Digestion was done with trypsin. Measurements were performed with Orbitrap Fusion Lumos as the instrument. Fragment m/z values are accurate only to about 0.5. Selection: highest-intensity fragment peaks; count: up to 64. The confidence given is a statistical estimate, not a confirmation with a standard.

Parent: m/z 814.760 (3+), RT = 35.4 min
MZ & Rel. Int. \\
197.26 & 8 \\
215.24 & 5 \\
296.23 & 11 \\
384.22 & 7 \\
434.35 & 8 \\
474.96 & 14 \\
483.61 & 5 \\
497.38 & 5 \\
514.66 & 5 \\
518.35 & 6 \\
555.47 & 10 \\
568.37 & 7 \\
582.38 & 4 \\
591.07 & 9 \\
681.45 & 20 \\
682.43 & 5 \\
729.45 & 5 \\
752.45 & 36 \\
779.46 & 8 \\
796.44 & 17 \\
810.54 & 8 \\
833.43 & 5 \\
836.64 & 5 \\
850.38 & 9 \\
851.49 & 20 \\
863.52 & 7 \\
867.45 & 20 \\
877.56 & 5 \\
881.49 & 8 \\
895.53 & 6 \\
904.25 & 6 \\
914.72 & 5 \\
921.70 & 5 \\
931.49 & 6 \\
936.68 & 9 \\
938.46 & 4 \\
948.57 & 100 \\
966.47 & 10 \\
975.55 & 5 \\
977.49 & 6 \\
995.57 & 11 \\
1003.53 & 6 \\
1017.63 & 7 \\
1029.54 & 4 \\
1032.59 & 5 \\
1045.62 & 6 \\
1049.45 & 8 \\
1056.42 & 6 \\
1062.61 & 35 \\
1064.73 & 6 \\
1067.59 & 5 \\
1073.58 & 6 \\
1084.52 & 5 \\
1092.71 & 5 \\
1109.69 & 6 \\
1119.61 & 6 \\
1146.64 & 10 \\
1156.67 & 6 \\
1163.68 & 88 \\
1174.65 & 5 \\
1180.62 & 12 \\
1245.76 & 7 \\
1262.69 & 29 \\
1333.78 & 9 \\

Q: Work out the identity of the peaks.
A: 518.35: y4, 681.45: y5, 752.45: y6, 851.49: y7, 948.57: y8, 474.96: y8²⁺, 1062.61: y9, 1163.68: y10, 1262.69: y11, 1333.78: y12, 215.24: b2, 810.54: b8, 881.49: b9, 995.57: b10, 1109.69: b11, 555.47: b11²⁺, 1180.62: b12, 591.07: b12²⁺, 796.44: b16²⁺, 833.43: y7-H2O, 1045.62: y9-NH3, 1146.64: y10-NH3, 197.26: b2-H2O, 296.23: b3-H2O, 863.52: b9-H2O, 977.49: b10-H2O, 497.38: a5, 682.43: y5 isotope

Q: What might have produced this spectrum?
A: ITVPNGDLANNAVTNPVAYETLR
Posterior probability: 99%

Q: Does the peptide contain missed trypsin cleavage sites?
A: It has none.